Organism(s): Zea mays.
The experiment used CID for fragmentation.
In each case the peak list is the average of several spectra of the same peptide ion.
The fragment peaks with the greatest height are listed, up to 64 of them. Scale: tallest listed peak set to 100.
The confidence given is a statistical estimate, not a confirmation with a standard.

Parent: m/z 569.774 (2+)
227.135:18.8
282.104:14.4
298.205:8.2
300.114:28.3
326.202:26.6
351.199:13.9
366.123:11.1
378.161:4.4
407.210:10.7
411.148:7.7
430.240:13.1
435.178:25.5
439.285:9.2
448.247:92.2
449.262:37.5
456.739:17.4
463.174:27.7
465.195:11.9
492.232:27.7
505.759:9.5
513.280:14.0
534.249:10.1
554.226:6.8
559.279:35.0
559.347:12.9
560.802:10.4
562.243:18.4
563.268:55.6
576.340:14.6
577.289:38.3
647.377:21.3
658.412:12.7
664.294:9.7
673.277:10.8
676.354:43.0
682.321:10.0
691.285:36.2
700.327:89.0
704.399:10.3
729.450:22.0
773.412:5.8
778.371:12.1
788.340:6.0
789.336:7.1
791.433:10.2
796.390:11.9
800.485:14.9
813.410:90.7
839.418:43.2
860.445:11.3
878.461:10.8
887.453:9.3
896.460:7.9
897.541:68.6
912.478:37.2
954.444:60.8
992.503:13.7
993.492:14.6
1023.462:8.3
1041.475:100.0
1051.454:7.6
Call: PSDYVEPFGK
Match probability: 0.99
Alternatives: nothing close
Modifications: none
Chemical formula: C53H75N11O17
Bond coverage: 7 of 9
Residues the ladder does not order: F8-K10
Annotated peaks: 351.199 [y3] | 448.247 [y4] | 577.289 [y5] | 676.354 [y6] | 839.418 [y7] | 954.444 [y8] | 1041.475 [y9] | 300.114 [b3] | 463.174 [b4] | 562.243 [b5] | 691.285 [b6] | 788.340 [b7] | 430.240 [y4-H2O] | 559.279 [y5-H2O] | 1023.462 [y9-H2O] | 282.104 [b3-H2O] | 673.277 [b6-H2O] | 435.178 [a4] | 534.249 [a5] | 366.123 [internal SDY] | 378.161 [internal DYV] | 465.195 [internal SDYV]